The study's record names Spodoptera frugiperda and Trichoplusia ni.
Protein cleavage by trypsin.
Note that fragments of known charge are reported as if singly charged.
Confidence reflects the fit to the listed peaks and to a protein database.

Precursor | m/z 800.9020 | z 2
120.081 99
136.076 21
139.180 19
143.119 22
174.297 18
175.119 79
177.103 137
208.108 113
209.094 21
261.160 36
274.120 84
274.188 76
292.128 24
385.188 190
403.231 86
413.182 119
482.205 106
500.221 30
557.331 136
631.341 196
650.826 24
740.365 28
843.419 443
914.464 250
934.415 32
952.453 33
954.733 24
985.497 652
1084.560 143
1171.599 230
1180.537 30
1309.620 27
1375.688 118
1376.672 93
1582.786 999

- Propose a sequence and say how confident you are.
  QPGFSVAAPDLDEVR (confidence 0.99)

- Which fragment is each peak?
  Imm-F 120.08; y1+ 175.12; b2-H2O+ 208.11; b2-NH3+ 209.09; int(GFS-H2O) 274.12; y2+ 274.19; int(GFS) 292.13; y3+ 403.23; b4-NH3+ 413.18; y5+ 631.34; y12-H2O++ 650.83; y7+ 843.42; y8+ 914.46; b10-H2O+ 952.45; y9+ 985.50; y10+ 1084.56; y11+ 1171.60; b13-H2O+ 1309.62; y13+ 1375.69

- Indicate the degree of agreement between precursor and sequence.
  Theory gives m/z 800.9019; the error is then +0.1 ppm.

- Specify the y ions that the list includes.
  y1, y2, y3, y5, y7, y8, y9, y10, y11 and y13.

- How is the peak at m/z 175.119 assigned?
  The peak at m/z 175.119 comes from y1+, that is, the last residue (R), charge 1+.